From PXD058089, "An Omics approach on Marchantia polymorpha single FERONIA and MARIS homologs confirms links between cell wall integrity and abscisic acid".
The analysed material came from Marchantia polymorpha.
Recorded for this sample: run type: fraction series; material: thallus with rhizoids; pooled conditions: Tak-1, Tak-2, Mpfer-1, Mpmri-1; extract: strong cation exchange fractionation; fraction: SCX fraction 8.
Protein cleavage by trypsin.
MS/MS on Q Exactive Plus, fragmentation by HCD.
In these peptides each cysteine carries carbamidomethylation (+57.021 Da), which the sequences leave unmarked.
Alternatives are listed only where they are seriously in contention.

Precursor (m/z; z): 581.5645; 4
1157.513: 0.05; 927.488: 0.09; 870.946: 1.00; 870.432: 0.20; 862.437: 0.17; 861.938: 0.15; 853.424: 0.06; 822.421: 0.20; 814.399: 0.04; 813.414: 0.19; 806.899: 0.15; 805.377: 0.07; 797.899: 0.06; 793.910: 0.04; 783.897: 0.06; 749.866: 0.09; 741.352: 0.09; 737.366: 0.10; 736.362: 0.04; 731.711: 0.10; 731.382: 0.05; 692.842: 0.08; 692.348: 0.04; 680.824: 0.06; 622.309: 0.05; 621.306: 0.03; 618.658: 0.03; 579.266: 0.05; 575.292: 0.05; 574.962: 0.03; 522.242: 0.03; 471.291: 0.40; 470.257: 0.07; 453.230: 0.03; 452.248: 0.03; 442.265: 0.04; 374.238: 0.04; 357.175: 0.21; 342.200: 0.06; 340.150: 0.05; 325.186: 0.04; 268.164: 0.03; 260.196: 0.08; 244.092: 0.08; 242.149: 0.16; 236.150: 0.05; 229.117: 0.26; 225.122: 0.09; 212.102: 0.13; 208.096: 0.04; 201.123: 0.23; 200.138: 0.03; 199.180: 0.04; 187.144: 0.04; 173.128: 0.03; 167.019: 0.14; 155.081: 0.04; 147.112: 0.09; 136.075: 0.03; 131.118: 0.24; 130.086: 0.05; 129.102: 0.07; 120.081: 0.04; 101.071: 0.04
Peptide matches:
* LQDLLPGIINQLGPDNLPNLK plus a calcium ion in place of two protons (+37.947 Da), site not determined: 90%
Protein: Nascent polypeptide-associated complex subunit beta (Mp_1g07270, A0AAF6AMH8); Protein positions: 93-113
Labelled peaks:
  147.11 y1
  260.20 y2
  374.24 y3
  471.29 y4
  236.15 y4++
  680.82 y12++
  737.37 y13++
  793.91 y14++
  822.42 y15++
  870.95 y16++
  927.49 y17++
  242.15 b2
  357.18 b3
  470.26 b4
  129.10 y1-H2O
  130.09 y1-NH3
  813.41 y15-H2O++
  861.94 y16-H2O++
  862.44 y16-NH3++
  225.12 b2-NH3
  340.15 b3-NH3
  452.25 b4-H2O
  453.23 b4-NH3
  442.27 a4
  155.08 int(PG)
  201.12 int(DL-CO)
  212.10 int(PN)
  229.12 int(DL)
  244.09 int(QD)
  268.16 int(LPG)
  325.19 int(NLP)
  342.20 int(DLL)
  101.07 imm Q